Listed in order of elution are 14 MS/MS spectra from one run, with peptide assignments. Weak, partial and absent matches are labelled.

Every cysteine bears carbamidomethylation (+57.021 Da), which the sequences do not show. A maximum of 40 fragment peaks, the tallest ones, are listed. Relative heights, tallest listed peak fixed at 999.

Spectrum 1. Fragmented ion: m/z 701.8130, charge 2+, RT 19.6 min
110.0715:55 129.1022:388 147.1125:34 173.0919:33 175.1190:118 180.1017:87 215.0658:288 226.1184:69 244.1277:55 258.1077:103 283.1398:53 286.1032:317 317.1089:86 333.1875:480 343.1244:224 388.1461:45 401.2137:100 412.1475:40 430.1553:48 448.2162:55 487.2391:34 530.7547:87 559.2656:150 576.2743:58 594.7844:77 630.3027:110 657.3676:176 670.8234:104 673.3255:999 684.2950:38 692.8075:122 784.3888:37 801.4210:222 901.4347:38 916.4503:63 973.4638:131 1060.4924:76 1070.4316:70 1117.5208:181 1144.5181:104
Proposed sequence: (+27.99)-DAAGSGDKPGADTGR
Reliability: 85%
Alternatives: -
Modifications: formylation on the N-terminus; Theoretical neutral mass: 1401.6120 Da; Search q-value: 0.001; Protein match: Large ribosomal subunit protein mL53 (MRPL53, Q96EL3); Species: Homo sapiens
Matched peaks: 175.1190 (y(1)+) | 333.1875 (y(3)+) | 448.2162 (y(4)+) | 576.2743 (y(6)+) | 673.3255 (y(7)+) | 801.4210 (y(8)+) | 401.2137 (y(8)++) | 916.4503 (y(9)+) | 973.4638 (y(10)+) | 487.2391 (y(10)++) | 1060.4924 (y(11)+) | 530.7547 (y(11)++) | 1117.5208 (y(12)+) | 559.2656 (y(12)++) | 594.7844 (y(13)++) | 630.3027 (y(14)++) | 215.0658 (b(2)+) | 286.1032 (b(3)+) | 343.1244 (b(4)+) | 430.1553 (b(5)+) | 1070.4316 (b(12)+) | 784.3888 (y(8)-NH3+) | 412.1475 (b(5)-H2O+) | 258.1077 (a(3)+) | 692.8075 (parent-H2O++) | 226.1184 (int(PGA)) | 244.1277 (int(DK)) | 317.1089 (int(GSGD))

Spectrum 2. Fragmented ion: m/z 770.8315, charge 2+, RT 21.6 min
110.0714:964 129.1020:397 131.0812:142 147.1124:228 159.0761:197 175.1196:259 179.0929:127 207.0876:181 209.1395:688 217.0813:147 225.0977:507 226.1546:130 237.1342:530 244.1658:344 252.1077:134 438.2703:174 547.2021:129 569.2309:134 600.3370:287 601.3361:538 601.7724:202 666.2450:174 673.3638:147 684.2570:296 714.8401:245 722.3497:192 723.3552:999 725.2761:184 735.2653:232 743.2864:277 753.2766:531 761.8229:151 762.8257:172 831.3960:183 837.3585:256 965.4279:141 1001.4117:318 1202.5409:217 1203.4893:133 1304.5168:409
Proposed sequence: HVTSN(+0.98)ASDSESSYR
Reliability: 65%
Alternatives: -
Matched peaks: 175.1196 (y(1)+) | 1001.4117 (y(9)+) | 1304.5168 (y(12)+) | 237.1342 (b(2)+) | 1203.4893 (b(12)+) | 209.1395 (a(2)+) | 761.8229 (parent-H2O++) | 110.0714 (imm. H)

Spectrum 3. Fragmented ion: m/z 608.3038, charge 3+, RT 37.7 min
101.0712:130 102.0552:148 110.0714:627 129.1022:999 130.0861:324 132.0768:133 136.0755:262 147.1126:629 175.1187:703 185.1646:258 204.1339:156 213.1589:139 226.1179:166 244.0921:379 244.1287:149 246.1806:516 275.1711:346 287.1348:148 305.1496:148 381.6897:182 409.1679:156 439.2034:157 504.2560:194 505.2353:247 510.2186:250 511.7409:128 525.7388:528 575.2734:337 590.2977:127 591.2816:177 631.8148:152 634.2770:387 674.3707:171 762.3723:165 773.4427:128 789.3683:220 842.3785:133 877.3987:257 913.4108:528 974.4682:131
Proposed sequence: RNEQN(+0.98)GAAAHVIAEDVK
Reliability: 30%
Alternatives: RN(+0.98)EQNGAAAHVIAEDVK [10%]
Matched peaks (best match): 147.1126 (y(1)+) | 246.1806 (y(2)+) | 674.3707 (y(6)+) | 773.4427 (y(7)+) | 842.3785 (b(8)+) | 913.4108 (b(9)+) | 525.7388 (b(10)++) | 575.2734 (b(11)++) | 631.8148 (b(12)++) | 789.3683 (b(15)++) | 129.1022 (y(1)-H2O+) | 130.0861 (y(1)-NH3+) | 244.0921 (int(N(+0.98)GA)) | 101.0712 (imm. Q) | 102.0552 (imm. E) | 110.0714 (imm. H)

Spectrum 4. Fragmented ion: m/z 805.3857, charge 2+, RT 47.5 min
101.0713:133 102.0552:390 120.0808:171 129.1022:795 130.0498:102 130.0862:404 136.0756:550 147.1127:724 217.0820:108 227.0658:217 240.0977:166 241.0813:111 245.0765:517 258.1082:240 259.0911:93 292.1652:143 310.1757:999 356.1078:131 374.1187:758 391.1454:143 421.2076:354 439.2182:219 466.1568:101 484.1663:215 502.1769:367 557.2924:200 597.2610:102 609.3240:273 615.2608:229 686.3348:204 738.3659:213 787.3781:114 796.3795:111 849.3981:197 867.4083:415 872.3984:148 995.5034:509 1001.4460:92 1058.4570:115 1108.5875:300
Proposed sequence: (+27.99)-SEEQLKEEGIEYK
Reliability: 90%
Alternatives: -
Modifications: formylation on the N-terminus; Theoretical neutral mass: 1608.7519 Da; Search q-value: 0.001; Protein match: Dihydrolipoyl dehydrogenase, mitochondrial (DLD, P09622); Species: Homo sapiens
Matched peaks: 147.1127 (y(1)+) | 310.1757 (y(2)+) | 439.2182 (y(3)+) | 609.3240 (y(5)+) | 738.3659 (y(6)+) | 867.4083 (y(7)+) | 995.5034 (y(8)+) | 1108.5875 (y(9)+) | 245.0765 (b(2)+) | 374.1187 (b(3)+) | 502.1769 (b(4)+) | 615.2608 (b(5)+) | 872.3984 (b(7)+) | 1001.4460 (b(8)+) | 1058.4570 (b(9)+) | 129.1022 (y(1)-H2O+) | 130.0862 (y(1)-NH3+) | 292.1652 (y(2)-H2O+) | 421.2076 (y(3)-H2O+) | 849.3981 (y(7)-H2O+) | 227.0658 (b(2)-H2O+) | 356.1078 (b(3)-H2O+) | 484.1663 (b(4)-H2O+) | 217.0820 (a(2)+) | 796.3795 (parent-H2O++) | 240.0977 (int(EQ-H2O)) | 241.0813 (int(EE-H2O)) | 258.1082 (int(EQ)) | 259.0911 (int(EE)) | 101.0713 (imm. Q) | 102.0552 (imm. E) | 136.0756 (imm. Y)

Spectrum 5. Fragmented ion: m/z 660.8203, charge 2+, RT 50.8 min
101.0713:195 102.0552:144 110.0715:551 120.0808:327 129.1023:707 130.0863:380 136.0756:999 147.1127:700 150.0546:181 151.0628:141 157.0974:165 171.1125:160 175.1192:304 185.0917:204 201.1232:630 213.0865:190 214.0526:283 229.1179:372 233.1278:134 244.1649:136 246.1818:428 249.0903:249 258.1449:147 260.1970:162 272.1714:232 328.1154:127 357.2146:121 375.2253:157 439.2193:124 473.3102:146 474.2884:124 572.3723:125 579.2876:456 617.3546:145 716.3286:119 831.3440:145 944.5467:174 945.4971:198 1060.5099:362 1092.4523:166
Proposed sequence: YPDDENLVEVK
Reliability: 99%
Alternatives: -
Modifications: none; Theoretical neutral mass: 1319.6245 Da; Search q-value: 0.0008; Peptide ends: one end was not made by the enzyme
Matched peaks: 147.1127 (y(1)+) | 246.1818 (y(2)+) | 375.2253 (y(3)+) | 474.2884 (y(4)+) | 945.4971 (y(8)+) | 1060.5099 (y(9)+) | 579.2876 (y(10)++) | 129.1023 (y(1)-H2O+) | 130.0863 (y(1)-NH3+) | 357.2146 (y(3)-H2O+) | 233.1278 (a(2)+) | 328.1154 (int(PDD)) | 102.0552 (imm. E) | 136.0756 (imm. Y)

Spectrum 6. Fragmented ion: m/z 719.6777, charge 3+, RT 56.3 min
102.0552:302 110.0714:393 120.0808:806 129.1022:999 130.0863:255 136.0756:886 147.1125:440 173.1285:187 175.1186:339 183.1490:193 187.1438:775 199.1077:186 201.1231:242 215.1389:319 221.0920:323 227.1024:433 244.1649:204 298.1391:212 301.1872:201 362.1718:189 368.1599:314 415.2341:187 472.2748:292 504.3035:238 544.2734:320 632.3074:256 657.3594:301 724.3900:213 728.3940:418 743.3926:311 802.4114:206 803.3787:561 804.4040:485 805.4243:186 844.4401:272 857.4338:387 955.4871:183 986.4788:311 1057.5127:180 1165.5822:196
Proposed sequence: SSEKELEPEAAEEALENGPK
Reliability: 99%
Alternatives: -
Modifications: none; Theoretical neutral mass: 2156.0121 Da; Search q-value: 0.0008; Protein match: Golgi resident protein GCP60 (ACBD3, Q9H3P7); Species: Homo sapiens; Peptide ends: one end was not made by the enzyme
Matched peaks: 147.1125 (y(1)+) | 244.1649 (y(2)+) | 301.1872 (y(3)+) | 415.2341 (y(4)+) | 544.2734 (y(5)+) | 657.3594 (y(6)+) | 728.3940 (y(7)+) | 857.4338 (y(8)+) | 986.4788 (y(9)+) | 1057.5127 (y(10)+) | 803.3787 (b(7)+) | 129.1022 (y(1)-H2O+) | 130.0863 (y(1)-NH3+) | 298.1391 (int(PEA)) | 102.0552 (imm. E)

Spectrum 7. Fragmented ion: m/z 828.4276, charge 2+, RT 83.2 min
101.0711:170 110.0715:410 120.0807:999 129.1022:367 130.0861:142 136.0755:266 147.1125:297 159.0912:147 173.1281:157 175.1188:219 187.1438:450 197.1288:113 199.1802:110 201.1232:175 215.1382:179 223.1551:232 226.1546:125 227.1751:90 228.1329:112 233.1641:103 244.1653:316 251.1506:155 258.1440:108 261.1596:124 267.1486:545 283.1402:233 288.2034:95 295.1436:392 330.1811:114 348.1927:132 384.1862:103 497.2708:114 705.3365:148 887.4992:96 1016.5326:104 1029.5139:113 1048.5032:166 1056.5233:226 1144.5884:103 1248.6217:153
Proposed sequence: FFLSINW(+31.99)QDVVQK
Reliability: 35%
Alternatives: -
Matched peaks: 147.1125 (y(1)+) | 1048.5032 (y(8)+) | 1248.6217 (y(10)+) | 295.1436 (b(2)+) | 129.1022 (y(1)-H2O+) | 130.0861 (y(1)-NH3+) | 258.1440 (y(2)-NH3+) | 267.1486 (a(2)+) | 330.1811 (int(FLS-H2O)) | 348.1927 (int(FLS)) | 101.0711 (imm. Q) | 120.0807 (imm. F) | 159.0912 (imm. W)

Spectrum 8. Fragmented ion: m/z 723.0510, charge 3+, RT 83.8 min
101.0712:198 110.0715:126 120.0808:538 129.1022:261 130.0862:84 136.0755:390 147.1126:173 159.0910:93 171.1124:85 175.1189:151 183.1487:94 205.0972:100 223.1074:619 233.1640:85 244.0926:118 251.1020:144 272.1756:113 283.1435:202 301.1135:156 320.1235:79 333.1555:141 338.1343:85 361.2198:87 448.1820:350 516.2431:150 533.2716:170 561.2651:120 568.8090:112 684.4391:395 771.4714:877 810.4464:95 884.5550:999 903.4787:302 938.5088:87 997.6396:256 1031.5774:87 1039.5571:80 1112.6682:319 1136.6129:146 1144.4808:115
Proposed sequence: SYSMIVNN(+0.98)LLKPISVEGSSK
Reliability: 35%
Alternatives: SYSMIVN(+0.98)NLLKPISVEGSSK [35%]; SYSMIVNNLLKPISVEGSSK isolated at M+1 [10%]
Protein match: Calcyclin-binding protein (CACYBP, Q9HB71); Species: Homo sapiens
Matched peaks (best match): 147.1126 (y(1)+) | 903.4787 (y(9)+) | 1031.5774 (y(10)+) | 251.1020 (b(2)+) | 338.1343 (b(3)+) | 129.1022 (y(1)-H2O+) | 130.0862 (y(1)-NH3+) | 320.1235 (b(3)-H2O+) | 223.1074 (a(2)+) | 136.0755 (imm. Y)

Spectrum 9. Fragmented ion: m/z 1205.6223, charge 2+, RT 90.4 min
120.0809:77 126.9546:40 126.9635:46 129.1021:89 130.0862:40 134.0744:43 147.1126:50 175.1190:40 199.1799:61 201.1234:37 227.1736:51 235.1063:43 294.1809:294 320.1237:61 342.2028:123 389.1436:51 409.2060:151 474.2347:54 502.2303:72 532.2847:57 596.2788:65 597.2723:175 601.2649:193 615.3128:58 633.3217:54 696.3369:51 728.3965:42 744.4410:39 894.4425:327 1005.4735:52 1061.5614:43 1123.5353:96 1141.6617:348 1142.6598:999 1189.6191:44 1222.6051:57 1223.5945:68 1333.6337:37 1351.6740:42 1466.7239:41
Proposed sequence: LLDFGSLSNLQVTQPTVGMN(+0.98)FK
Reliability: 99%
Alternatives: -
Modifications: deamidation on N20; Theoretical neutral mass: 2409.2250 Da; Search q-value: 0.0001; Protein match: Small ribosomal subunit protein eS17 (RPS17, P08708); Species: Homo sapiens
Matched peaks: 147.1126 (y(1)+) | 294.1809 (y(2)+) | 409.2060 (y(3)+) | 597.2723 (y(5)+) | 696.3369 (y(6)+) | 894.4425 (y(8)+) | 1123.5353 (y(10)+) | 1222.6051 (y(11)+) | 227.1736 (b(2)+) | 342.2028 (b(3)+) | 633.3217 (b(6)+) | 129.1021 (y(1)-H2O+) | 130.0862 (y(1)-NH3+) | 1005.4735 (y(9)-NH3+) | 1333.6337 (y(12)-NH3+) | 615.3128 (b(6)-H2O+) | 728.3965 (b(7)-H2O+) | 199.1799 (a(2)+) | 201.1234 (int(SL)) | 320.1237 (int(DFG)) | 601.2649 (int(PTVGMN(+0.98))) | 120.0809 (imm. F)

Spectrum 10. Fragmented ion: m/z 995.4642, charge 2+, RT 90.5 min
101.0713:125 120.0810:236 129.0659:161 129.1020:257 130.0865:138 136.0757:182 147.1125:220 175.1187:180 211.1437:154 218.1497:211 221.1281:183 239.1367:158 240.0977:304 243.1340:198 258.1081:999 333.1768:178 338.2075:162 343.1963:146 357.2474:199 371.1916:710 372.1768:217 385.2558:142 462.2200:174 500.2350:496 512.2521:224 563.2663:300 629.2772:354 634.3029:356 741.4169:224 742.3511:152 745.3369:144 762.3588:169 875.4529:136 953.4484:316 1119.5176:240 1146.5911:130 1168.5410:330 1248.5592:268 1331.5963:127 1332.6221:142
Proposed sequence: (+27.99)-TQLEELEDELQATEDAK
Reliability: 90%
Alternatives: -
Modifications: formylation on the N-terminus; Theoretical neutral mass: 1988.9062 Da; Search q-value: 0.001
Matched peaks: 147.1125 (y(1)+) | 218.1497 (y(2)+) | 333.1768 (y(3)+) | 462.2200 (y(4)+) | 563.2663 (y(5)+) | 634.3029 (y(6)+) | 762.3588 (y(7)+) | 875.4529 (y(8)+) | 1119.5176 (y(10)+) | 1248.5592 (y(11)+) | 258.1081 (b(2)+) | 371.1916 (b(3)+) | 500.2350 (b(4)+) | 629.2772 (b(5)+) | 129.1020 (y(1)-H2O+) | 130.0865 (y(1)-NH3+) | 745.3369 (y(7)-NH3+) | 240.0977 (b(2)-H2O+) | 343.1963 (a(3)+) | 243.1340 (int(LE)) | 372.1768 (int(LEE)) | 101.0713 (imm. Q)

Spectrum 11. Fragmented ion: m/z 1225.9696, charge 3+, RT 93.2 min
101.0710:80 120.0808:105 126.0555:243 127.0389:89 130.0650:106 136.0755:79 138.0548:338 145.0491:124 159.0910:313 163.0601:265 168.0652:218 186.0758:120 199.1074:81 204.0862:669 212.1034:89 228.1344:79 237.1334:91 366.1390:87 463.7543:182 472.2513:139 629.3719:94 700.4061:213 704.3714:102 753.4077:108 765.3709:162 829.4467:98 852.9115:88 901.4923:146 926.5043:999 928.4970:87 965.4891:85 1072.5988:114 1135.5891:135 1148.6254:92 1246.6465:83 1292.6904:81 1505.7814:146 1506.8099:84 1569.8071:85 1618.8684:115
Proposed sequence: FPNLPPREDIINVLQETQFSAQGLSIEQTM(+15.99)LK isolated at M+3
Reliability: 30%
Alternatives: FPNLPPREDIINVLQETQ(+0.98)FSAQGLSIEQTM(+15.99)LK isolated at M+2 [10%]; FPNLPPREDIINVLQETQFSAQ(+0.98)GLSIEQTM(+15.99)LK isolated at M+2 [10%]; FPNLPPREDIINVLQ(+0.98)ETQFSAQGLSIEQTM(+15.99)LK isolated at M+2 [5%]
Matched peaks (best match): 765.3709 (y(6)+) | 965.4891 (y(8)+) | 1135.5891 (y(10)+) | 472.2513 (b(4)+) | 1292.6904 (b(11)+) | 1505.7814 (b(13)+) | 753.4077 (b(13)++) | 1618.8684 (b(14)+) | 901.4923 (y(8)-CH4SO+) | 101.0710 (imm. Q) | 120.0808 (imm. F)

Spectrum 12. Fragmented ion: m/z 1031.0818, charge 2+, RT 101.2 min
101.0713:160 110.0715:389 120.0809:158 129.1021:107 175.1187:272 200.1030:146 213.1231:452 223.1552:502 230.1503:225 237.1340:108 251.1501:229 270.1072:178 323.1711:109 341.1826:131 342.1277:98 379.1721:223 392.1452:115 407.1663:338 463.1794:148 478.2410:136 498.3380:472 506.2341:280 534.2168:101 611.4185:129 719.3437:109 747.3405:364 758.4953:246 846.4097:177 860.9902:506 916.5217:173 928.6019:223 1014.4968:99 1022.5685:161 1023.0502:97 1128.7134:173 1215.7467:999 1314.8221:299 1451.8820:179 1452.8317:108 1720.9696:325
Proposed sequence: (+27.99)-IAQPGDHVSVTGIFLPILR
Reliability: 80%
Alternatives: -
Matched peaks: 175.1187 (y(1)+) | 498.3380 (y(4)+) | 611.4185 (y(5)+) | 758.4953 (y(6)+) | 928.6019 (y(8)+) | 1128.7134 (y(10)+) | 1215.7467 (y(11)+) | 1314.8221 (y(12)+) | 1451.8820 (y(13)+) | 1720.9696 (y(16)+) | 860.9902 (y(16)++) | 213.1231 (b(2)+) | 341.1826 (b(3)+) | 747.3405 (b(7)+) | 846.4097 (b(8)+) | 323.1711 (b(3)-H2O+) | 1014.4968 (b(10)-H2O+) | 719.3437 (a(7)+) | 1022.5685 (parent-NH3++) | 200.1030 (int(AQ)) | 237.1340 (int(HV)) | 270.1072 (int(PGD)) | 407.1663 (int(PGDH)) | 506.2341 (int(PGDHV)) | 101.0713 (imm. Q) | 110.0715 (imm. H) | 120.0809 (imm. F)

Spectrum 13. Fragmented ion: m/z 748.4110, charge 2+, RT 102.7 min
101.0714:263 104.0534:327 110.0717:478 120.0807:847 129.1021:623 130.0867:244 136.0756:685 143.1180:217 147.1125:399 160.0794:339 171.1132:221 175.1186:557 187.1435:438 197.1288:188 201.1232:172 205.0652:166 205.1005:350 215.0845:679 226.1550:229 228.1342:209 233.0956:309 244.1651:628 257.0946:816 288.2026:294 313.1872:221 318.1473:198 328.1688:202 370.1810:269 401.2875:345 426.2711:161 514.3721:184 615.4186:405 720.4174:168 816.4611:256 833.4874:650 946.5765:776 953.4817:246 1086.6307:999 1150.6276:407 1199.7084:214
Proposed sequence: (+27.99)-MPLYGLHLWLPK
Reliability: 35%
Alternatives: -
Matched peaks: 147.1125 (y(1)+) | 244.1651 (y(2)+) | 257.0946 (b(2)+) | 370.1810 (b(3)+) | 953.4817 (b(8)+) | 129.1021 (y(1)-H2O+) | 130.0867 (y(1)-NH3+) | 226.1550 (y(2)-H2O+) | 104.0534 (imm. M) | 110.0717 (imm. H) | 136.0756 (imm. Y)

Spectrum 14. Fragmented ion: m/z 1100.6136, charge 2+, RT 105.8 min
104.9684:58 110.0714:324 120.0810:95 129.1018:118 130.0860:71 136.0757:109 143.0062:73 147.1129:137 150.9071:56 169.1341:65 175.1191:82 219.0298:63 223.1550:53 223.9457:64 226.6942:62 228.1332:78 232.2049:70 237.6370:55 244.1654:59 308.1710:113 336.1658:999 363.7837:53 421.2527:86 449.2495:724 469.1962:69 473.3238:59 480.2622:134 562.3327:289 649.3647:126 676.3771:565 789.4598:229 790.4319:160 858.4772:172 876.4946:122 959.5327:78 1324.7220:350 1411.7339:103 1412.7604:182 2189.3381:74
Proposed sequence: (+27.99)-VAHILNISPPLNLNPVWFK
Reliability: 80%
Alternatives: -
Matched peaks: 147.1129 (y(1)+) | 480.2622 (y(3)+) | 336.1658 (b(3)+) | 449.2495 (b(4)+) | 562.3327 (b(5)+) | 676.3771 (b(6)+) | 789.4598 (b(7)+) | 876.4946 (b(8)+) | 649.3647 (b(12)++) | 129.1018 (y(1)-H2O+) | 130.0860 (y(1)-NH3+) | 858.4772 (b(8)-H2O+) | 308.1710 (a(3)+) | 421.2527 (a(4)+) | 228.1332 (int(LN)) | 110.0714 (imm. H) | 120.0810 (imm. F)

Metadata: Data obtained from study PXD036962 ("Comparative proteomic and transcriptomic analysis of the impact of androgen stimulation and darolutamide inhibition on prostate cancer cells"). The biological source of the sample is Homo sapiens. Recorded for this sample: strain: VCaP; material: prostate cancer cell line. Proteins were digested with trypsin. The mass spectrometer used was Q Exactive Plus, with HCD as the fragmentation method.